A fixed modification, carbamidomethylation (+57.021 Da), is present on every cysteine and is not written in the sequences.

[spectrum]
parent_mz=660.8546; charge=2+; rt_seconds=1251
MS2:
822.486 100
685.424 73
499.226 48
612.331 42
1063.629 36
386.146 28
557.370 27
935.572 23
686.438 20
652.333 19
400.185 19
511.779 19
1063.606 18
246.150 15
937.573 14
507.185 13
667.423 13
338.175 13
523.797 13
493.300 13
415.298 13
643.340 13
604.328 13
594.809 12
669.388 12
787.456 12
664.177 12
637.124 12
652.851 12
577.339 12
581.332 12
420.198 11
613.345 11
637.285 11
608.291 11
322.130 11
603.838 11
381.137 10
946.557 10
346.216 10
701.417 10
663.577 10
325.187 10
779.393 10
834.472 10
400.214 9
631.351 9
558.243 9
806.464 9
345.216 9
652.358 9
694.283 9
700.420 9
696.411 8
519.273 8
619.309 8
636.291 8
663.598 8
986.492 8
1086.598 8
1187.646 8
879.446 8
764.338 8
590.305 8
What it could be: {"PCQLHQVIVAR": "99%"}
PTMs: only the fixed ones
Monoisotopic mass: 1319.7132 Da
Specificity: one end was not made by the enzyme
Order not fixed by the main ion series: V7-I8, A10-R11
Peak labels:
- 822.486: y7
- 685.424: y6
- 499.226: b4
- 612.331: y10(2+)
- 1063.629: y9
- 386.146: b3
- 557.370: y5
- 935.572: y8
- 652.333: parent-17(2+)
- 246.150: y2
- 523.797: y9-17(2+)
- 608.291: a5
- 345.216: y3
- 636.291: b5
- 764.338: b6

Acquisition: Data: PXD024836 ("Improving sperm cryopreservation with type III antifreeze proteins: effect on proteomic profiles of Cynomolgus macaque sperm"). Experimental condition: organism: Macaca fascicularis; material: sperm. The peptides come from proteins digested with trypsin. Note that the instrument was timsTOF Pro.